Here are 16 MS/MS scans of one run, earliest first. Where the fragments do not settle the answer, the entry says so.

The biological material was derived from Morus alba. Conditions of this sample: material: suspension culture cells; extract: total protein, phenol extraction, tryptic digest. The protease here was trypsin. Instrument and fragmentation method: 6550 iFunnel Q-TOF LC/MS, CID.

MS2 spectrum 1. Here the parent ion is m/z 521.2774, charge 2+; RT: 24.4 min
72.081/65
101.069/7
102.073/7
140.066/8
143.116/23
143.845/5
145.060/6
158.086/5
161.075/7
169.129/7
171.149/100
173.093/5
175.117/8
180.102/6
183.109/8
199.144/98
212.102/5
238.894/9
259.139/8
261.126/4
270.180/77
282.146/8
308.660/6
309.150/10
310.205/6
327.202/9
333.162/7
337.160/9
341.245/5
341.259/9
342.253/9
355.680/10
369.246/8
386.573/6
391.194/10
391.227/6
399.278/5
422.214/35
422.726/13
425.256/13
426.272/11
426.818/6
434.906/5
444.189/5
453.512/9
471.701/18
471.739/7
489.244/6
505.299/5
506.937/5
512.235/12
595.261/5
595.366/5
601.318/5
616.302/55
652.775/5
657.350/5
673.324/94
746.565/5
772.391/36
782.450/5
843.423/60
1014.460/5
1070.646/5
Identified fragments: -
Proposed sequence: none found
Neutral mass: 1040.540 Da

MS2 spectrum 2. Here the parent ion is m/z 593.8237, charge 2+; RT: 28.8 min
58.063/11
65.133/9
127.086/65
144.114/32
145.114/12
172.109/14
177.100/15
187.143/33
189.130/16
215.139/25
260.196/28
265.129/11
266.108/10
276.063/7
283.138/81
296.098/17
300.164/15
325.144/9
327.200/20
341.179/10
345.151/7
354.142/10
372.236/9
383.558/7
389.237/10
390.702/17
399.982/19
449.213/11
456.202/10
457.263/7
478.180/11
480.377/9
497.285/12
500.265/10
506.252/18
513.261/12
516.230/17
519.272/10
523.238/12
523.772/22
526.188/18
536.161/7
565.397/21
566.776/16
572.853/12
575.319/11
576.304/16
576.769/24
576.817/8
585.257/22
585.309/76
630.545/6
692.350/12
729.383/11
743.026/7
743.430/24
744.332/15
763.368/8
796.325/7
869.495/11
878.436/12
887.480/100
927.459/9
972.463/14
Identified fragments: a1 (144.114) | y2 (260.196) | b2-NH3 (283.138) | b2 (300.164) | y3 (389.237) | b8-H2O^2 (390.702) | prec-NH3^2 (585.309) | y7 (743.430) | y9 (887.480) | b9 (927.459)
Proposed sequence: K(+43.01)QSGPASVEIK
Confidence in the match: favoured
Competing matches: (+43.01)-KQSGPASVEIK [outside chance]
Localization is not certain.
Neutral mass: 1185.633 Da

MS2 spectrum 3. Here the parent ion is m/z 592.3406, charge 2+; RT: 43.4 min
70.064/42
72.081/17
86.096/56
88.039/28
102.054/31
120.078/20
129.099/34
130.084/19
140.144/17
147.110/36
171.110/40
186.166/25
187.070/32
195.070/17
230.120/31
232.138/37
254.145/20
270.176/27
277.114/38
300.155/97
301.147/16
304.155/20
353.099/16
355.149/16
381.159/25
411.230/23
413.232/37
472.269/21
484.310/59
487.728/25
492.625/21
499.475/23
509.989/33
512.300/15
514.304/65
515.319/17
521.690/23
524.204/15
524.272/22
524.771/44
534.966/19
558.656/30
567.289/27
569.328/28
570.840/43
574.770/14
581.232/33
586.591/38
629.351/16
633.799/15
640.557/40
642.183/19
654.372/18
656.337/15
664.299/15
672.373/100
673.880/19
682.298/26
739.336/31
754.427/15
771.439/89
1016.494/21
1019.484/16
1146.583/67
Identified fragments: imm. P (70.064) | imm. V (72.081) | imm. L/I (86.096) | imm. E (102.054) | b2 (187.070) | int LVG (270.176) | b3 (300.155) | b4 (413.232) | a5 (484.310) | b5 (512.300) | y4 (514.304) | b6 (569.328) | y6-H2O (654.372) | y6 (672.373) | y7-NH3 (754.427) | y7 (771.439)
Proposed sequence: GELLVGTPAK(+43.01)R
Confidence in the match: probable
Theoretical neutral mass: 1182.6721 Da
Mass error: -4.6 ppm
Share of listed intensity explained: 37%
Bonds covered: 6 of 10
Neutral mass: 1182.667 Da

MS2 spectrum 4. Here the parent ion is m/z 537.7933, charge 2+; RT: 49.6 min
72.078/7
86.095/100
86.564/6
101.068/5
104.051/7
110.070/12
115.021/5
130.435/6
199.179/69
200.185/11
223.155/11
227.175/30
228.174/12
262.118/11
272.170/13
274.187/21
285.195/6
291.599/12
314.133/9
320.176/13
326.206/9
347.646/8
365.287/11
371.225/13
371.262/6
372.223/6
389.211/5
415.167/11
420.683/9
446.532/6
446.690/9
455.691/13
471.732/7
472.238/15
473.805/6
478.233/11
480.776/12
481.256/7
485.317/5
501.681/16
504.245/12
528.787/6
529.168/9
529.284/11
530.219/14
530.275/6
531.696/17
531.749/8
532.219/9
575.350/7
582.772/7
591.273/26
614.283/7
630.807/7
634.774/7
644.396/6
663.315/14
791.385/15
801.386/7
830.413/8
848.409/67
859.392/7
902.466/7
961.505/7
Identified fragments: imm. V (72.078) | imm. L/I (86.095) | a2 (199.179) | a2 13C (200.185) | b2 (227.175) | y2 (274.187) | b4 (371.225) | y3 (389.211) | y9-H2O^2 (472.238) | y9^2 (481.256) | y4 (504.245) | prec-H2O^2 (528.787) | prec-NH3^2 (529.284) | y5 (591.273) | y7 (791.385) | b8 (801.386) | y8-H2O (830.413) | y8 (848.409) | y9 (961.505)
Proposed sequence: LLGSLSDDVR
Confidence in the match: favoured
Neutral mass: 1073.572 Da

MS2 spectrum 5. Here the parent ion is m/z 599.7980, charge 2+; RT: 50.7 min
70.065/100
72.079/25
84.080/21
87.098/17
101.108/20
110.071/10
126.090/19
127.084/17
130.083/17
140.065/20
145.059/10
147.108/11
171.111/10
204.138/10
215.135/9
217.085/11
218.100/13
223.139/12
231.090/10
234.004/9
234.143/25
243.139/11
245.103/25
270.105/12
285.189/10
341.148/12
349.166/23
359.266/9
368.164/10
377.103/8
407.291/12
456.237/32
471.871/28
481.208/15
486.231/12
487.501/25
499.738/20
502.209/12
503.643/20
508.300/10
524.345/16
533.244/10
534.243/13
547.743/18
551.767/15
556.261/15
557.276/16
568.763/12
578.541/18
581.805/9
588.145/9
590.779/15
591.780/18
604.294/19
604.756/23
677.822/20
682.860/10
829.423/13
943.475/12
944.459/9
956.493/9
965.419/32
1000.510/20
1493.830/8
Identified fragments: imm. P (70.065) | imm. V (72.079) | imm. K-NH3 (84.080) | imm. K (101.108) | imm. H (110.071) | a2 (171.111) | y2 (234.143) | y3 (349.166) | y4 (486.231) | y7 (829.423) | y8 (943.475)
Proposed sequence: PTGNMVLHDSK
Confidence in the match: favoured
Neutral mass: 1197.581 Da

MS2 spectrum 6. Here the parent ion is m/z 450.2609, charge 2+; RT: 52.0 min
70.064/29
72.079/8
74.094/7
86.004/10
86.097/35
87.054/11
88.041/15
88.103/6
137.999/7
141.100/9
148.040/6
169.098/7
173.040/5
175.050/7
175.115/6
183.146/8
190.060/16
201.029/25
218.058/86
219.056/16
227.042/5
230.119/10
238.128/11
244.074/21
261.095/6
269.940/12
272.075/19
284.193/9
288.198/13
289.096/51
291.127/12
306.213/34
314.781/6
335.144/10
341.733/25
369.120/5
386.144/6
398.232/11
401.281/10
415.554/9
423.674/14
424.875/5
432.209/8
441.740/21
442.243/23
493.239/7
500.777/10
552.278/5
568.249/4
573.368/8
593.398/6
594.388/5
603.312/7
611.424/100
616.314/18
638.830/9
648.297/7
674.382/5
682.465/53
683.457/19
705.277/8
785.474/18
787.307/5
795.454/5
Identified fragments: imm. P (70.064) | imm. L/I (86.097) | a1 (87.054) | int AP-CO (141.100) | int AP (169.098) | b2-NH3 (201.029) | b2 (218.058) | b3-NH3 (272.075) | y2 (288.198) | b3 (289.096) | y5^2 (306.213) | y6^2 (341.733) | b4-NH3 (369.120) | b4 (386.144) | y3 (401.281) | prec-NH3^2 (441.740) | prec-NH3^2 13C (442.243) | y5-NH3 (594.388) | y5 (611.424) | y6 (682.465) | y7 (785.474)
Proposed sequence: NCAPLILR
Confidence in the match: secure
Theoretical neutral mass: 898.5059 Da
Mass error: +1.5 ppm
Share of listed intensity explained: 60%
Bonds covered: 6 of 7
Neutral mass: 898.507 Da

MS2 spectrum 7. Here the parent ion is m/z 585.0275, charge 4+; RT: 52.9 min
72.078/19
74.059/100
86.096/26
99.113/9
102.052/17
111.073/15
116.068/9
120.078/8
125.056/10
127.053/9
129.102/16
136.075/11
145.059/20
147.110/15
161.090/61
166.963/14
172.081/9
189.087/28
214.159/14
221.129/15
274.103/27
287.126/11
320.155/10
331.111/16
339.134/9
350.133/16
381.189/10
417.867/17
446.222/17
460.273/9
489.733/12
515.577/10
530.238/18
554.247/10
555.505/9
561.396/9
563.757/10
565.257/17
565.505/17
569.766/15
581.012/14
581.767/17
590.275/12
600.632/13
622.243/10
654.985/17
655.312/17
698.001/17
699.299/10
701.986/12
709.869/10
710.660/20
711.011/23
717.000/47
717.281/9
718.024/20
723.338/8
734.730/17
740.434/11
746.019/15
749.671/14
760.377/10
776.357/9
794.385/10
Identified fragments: imm. V (72.078) | y1^2 (74.059) | imm. L/I (86.096) | imm. F (120.078) | y1-H2O (129.102) | imm. Y (136.075) | y1 (147.110) | a2 (161.090) | b2 (189.087) | int SGE (274.103) | int GEY (350.133) | b10^2 (530.238) | y10-NH3^2 (581.767) | y10^2 (590.275) | y16^3 (600.632) | y17^3 (654.985) | y18^3 (698.001) | y19^3 (717.000) | y6 (723.338) | y20^3 (746.019) | y7-H2O (776.357) | y7 (794.385)
Proposed sequence: TSGEYLVHN(+0.98)GVHTFAC(+57.02)SETVK
Confidence in the match: favoured
Neutral mass: 2336.081 Da

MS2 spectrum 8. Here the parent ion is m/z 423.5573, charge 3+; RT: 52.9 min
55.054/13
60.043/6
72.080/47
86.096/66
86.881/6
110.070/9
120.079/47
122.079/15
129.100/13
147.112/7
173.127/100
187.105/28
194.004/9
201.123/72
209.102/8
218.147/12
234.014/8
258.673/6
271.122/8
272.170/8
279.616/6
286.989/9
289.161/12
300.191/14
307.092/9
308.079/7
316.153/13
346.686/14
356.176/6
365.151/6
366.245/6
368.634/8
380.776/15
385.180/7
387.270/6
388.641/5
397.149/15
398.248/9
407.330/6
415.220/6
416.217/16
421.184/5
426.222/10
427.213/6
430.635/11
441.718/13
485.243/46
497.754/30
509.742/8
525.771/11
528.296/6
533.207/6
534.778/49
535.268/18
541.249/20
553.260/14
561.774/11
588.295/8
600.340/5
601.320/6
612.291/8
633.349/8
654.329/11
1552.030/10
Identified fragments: a1 (60.043) | imm. V (72.080) | imm. L/I (86.096) | imm. H (110.070) | a2 (173.127) | b2 (201.123) | y4^2 (271.122) | y2 (289.161) | b3 (300.191) | y6^2 (385.180) | int VSLD (415.220) | y3 (426.222) | y7^2 (441.718) | y8^2 (485.243) | y9-H2O^2 (525.771) | y9^2 (534.778) | y4 (541.249) | y5 (654.329)
Proposed sequence: SLVSLDLN(+0.98)HNR
Confidence in the match: probable
Theoretical neutral mass: 1267.6521 Da
Mass error: -1.6 ppm
Share of listed intensity explained: 50%
Bonds covered: 8 of 10
Neutral mass: 1267.650 Da

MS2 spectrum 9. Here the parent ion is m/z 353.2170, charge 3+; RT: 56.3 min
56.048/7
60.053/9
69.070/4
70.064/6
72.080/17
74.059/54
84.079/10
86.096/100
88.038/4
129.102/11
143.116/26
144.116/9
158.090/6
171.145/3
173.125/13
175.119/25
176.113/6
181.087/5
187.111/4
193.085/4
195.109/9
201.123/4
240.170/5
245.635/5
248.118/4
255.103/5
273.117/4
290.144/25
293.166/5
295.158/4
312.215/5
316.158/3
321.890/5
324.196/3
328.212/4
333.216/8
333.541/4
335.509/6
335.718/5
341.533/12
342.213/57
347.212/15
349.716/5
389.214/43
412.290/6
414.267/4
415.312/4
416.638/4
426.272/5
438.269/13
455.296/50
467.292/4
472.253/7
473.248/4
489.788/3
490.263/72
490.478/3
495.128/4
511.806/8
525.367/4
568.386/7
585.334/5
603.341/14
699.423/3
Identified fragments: imm. V (72.080) | imm. T (74.059) | imm. L/I (86.096) | imm. D (88.038) | a2 (143.116) | y1-NH3 (158.090) | y1 (175.119) | y3^2 (195.109) | int TV (201.123) | y4^2 (245.635) | y2-NH3 (273.117) | y2 (290.144) | y5-H2O^2 (293.166) | b3 (342.213) | prec-H2O^3 (347.212) | y6-H2O^2 (349.716) | y3 (389.214) | b4-NH3 (438.269) | b4 (455.296) | y4-H2O (472.253) | y4 (490.263) | b5 (568.386) | y5-H2O (585.334) | y5 (603.341)
Proposed sequence: GLK(+43.01)IITVDR
Confidence in the match: favoured
Competing matches: (+43.01)-GLKIITVDR [outside chance]
Localization is not certain.
Neutral mass: 1056.629 Da

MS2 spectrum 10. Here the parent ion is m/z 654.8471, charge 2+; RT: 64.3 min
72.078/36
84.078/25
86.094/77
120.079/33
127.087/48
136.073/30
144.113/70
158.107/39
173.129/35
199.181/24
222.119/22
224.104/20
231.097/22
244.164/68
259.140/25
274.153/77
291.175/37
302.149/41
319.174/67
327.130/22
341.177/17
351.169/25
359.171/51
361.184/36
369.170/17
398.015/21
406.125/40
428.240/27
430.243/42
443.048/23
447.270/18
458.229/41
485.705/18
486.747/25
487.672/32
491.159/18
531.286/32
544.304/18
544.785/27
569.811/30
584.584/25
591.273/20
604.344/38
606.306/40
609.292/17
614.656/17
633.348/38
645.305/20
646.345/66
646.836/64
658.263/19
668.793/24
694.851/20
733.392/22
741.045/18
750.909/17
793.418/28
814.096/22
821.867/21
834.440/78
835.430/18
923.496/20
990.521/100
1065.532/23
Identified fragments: imm. V (72.078) | imm. F (120.079) | a1 (144.113) | y2 (244.164) | b2-NH3 (302.149) | b2 (319.174) | y3-NH3 (341.177) | b3-NH3 (359.171) | int FVN (361.184) | y5 (604.344) | prec-NH3^2 (646.345) | y6 (733.392) | y7 (834.440) | y9 (990.521) | b9 (1065.532)
Proposed sequence: K(+43.01)FGVTEFVNPK
Confidence in the match: probable
Theoretical neutral mass: 1307.6874 Da
Mass error: -5.9 ppm
Share of listed intensity explained: 35%
Bonds covered: 5 of 10
Neutral mass: 1307.680 Da

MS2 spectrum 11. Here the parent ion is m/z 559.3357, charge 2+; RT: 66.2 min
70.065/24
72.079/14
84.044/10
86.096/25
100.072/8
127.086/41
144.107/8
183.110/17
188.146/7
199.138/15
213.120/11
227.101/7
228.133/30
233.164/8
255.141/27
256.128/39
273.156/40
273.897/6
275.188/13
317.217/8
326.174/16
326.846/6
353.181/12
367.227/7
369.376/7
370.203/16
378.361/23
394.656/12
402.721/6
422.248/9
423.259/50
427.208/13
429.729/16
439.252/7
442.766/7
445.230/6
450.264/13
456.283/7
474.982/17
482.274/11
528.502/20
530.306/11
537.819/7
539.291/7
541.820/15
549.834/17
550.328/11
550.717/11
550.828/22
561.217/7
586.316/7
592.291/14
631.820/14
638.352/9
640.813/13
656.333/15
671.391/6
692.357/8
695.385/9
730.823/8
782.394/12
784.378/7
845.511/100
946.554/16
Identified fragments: -
Proposed sequence: no confident match
Neutral mass: 1116.657 Da

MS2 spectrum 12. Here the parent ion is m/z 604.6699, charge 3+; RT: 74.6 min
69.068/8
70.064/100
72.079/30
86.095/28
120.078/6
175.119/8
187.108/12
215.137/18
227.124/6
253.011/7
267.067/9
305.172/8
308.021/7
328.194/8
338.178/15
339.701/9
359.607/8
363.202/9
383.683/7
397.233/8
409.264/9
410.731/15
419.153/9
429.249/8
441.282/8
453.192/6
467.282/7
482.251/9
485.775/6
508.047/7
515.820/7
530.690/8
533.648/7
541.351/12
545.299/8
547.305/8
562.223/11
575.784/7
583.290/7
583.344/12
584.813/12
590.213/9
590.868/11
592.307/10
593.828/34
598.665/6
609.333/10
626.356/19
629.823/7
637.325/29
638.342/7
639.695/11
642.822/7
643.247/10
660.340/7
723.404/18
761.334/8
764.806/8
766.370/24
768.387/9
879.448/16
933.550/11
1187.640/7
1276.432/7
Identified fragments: imm. P (70.064) | imm. V (72.079) | imm. L/I (86.095) | y1 (175.119) | b6-NH3^2 (305.172) | y2 (338.178) | y6^2 (383.683) | b8^2 (410.731) | b4 (441.282) | b9^2 (467.282) | y9^2 (545.299) | y10-H2O^2 (584.813) | y10^2 (593.828) | prec-H2O^3 (598.665) | b6-NH3 (609.333) | b6 (626.356) | y5 (637.325) | b7 (723.404) | y6 (766.370) | y7 (879.448) | b9 (933.550)
Proposed sequence: VGLK(+43.01)GQPPIIEGELYR
Confidence in the match: uncertain
Competing matches: (+43.01)-VGLKGQPPIIEGELYR [outside chance]
Localization is not certain.
Neutral mass: 1810.988 Da

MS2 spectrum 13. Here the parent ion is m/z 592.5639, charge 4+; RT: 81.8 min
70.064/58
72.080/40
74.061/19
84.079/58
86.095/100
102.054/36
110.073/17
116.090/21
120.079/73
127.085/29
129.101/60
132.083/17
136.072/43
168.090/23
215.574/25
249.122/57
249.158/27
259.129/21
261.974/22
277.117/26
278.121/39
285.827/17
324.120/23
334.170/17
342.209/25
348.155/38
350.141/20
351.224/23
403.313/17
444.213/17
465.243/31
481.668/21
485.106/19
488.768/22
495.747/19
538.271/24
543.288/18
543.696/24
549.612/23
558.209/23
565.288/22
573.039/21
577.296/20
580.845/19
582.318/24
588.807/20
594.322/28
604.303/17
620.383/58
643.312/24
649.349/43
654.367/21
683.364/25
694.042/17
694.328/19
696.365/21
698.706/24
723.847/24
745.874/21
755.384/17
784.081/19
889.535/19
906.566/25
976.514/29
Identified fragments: -
Proposed sequence: no peptide assigned
Neutral mass: 2366.226 Da

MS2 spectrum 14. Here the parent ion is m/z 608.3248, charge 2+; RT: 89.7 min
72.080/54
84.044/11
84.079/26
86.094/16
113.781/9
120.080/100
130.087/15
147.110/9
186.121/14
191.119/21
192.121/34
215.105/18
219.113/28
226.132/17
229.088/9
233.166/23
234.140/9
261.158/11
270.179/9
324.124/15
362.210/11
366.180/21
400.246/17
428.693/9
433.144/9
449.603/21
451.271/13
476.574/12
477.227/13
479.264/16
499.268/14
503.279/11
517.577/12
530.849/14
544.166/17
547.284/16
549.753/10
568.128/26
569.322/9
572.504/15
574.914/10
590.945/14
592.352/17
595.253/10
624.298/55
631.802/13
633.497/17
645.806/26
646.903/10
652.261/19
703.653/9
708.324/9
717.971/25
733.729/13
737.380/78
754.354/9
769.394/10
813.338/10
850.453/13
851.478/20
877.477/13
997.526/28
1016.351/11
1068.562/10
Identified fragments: -
Proposed sequence: no reliable match
Neutral mass: 1214.635 Da

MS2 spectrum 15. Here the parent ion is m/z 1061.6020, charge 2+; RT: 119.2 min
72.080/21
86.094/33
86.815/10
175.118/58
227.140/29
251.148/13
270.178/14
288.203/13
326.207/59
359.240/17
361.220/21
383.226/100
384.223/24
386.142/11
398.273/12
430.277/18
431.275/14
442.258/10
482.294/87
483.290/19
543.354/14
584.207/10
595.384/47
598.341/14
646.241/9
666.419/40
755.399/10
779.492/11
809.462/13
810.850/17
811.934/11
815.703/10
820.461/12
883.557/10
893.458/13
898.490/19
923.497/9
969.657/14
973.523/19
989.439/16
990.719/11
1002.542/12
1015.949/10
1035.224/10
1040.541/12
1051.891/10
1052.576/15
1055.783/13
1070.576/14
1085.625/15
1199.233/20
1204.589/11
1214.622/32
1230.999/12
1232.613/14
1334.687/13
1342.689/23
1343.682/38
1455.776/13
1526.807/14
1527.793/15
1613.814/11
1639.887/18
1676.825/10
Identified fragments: imm. V (72.080) | imm. L/I (86.094) | y1 (175.118) | int LVG (270.178) | y2 (288.203) | y3 (359.240) | b4 (384.223) | y4 (430.277) | b5 (483.290) | y5 (543.354) | y14-NH3^2 (755.399) | y7 (809.462) | y15-NH3^2 (811.934) | y15^2 (820.461) | y17^2 (898.490) | y8 (923.497) | prec-H2O^2 (1052.576) | y9 (1070.576) | y11 (1214.622) | y12 (1342.689) | y13 (1455.776) | y14 (1526.807) | y15 (1639.887)
Proposed sequence: (+43.01)-ALVGVLALQGSFNEHIAALR
Confidence in the match: probable
Theoretical neutral mass: 2121.1695 Da
Mass error: +9.4 ppm
Share of listed intensity explained: 34%
Bonds covered: 15 of 19
Neutral mass: 2121.189 Da

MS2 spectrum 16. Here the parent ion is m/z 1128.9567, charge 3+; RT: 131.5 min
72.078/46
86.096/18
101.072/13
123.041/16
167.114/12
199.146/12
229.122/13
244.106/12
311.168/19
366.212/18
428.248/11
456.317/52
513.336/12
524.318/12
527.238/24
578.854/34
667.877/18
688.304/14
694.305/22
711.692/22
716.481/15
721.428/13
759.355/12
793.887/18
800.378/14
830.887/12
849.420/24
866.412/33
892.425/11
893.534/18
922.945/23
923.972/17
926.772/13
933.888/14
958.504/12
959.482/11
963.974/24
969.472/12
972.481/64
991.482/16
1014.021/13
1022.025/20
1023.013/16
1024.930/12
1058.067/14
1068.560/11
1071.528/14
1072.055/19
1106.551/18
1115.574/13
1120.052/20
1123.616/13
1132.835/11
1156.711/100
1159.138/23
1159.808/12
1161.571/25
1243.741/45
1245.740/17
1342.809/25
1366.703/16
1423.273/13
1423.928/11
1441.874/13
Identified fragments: imm. V (72.078) | imm. L/I (86.096) | imm. Q (101.072) | b4 (428.248) | y4 (456.317) | y10^2 (578.854) | b9 (991.482) | y10 (1156.711) | y11 (1243.741) | y12 (1342.809) | y13 (1441.874)
Proposed sequence: IVNTLNEGQVPSQDVVEVVVSPPFVFLPLVK with a sodium ion in place of a proton (+21.982 Da); the site is not settled
Confidence in the match: uncertain
Neutral mass: 3383.848 Da